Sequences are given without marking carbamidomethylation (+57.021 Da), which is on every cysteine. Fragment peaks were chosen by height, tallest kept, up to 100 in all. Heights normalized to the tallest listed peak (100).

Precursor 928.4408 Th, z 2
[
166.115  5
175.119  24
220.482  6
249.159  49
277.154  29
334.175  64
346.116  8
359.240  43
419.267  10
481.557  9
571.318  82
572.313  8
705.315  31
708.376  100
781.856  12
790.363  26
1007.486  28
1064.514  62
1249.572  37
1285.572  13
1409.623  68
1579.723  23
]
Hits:
1) YIGICGQGPSDHPDLAR (almost certain)
PTMs: only the fixed ones
Chemical formula: C79H122N24O26S
Mass error: -0.7 ppm
Matched intensity: 90%
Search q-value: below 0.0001
From protein: Phosphoenolpyruvate synthase (ppsA, Q02KR1)
Protein positions: 744-760
Taxon: Pseudomonas aeruginosa
Observed mass: 1854.867 Da
Residues whose order the peaks leave open: Y1-I2, C5-Q7, P9-D11, P13-D14, L15-A16
Interpreted peaks: y6 = 708.376, y5 = 571.318, y13 = 1409.623, b3 = 334.175, y10 = 1064.514, a2 = 249.159, y3 = 359.240, y13^2+ = 705.315, b2 = 277.154, y9 = 1007.486, y15^2+ = 790.363, y1 = 175.119, y15 = 1579.723, b12 = 1285.572, y15-17^2+ = 781.856, int(CGQ) = 346.116

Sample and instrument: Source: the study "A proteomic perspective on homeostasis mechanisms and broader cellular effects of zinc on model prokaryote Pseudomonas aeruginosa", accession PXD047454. The origin of the sample is Pseudomonas aeruginosa PAO1. Sample conditions: material: cells; medium: M9 minimal medium; time: 16 h (mid-log phase). The proteins underwent trypsin digestion. The data come from Q Exactive.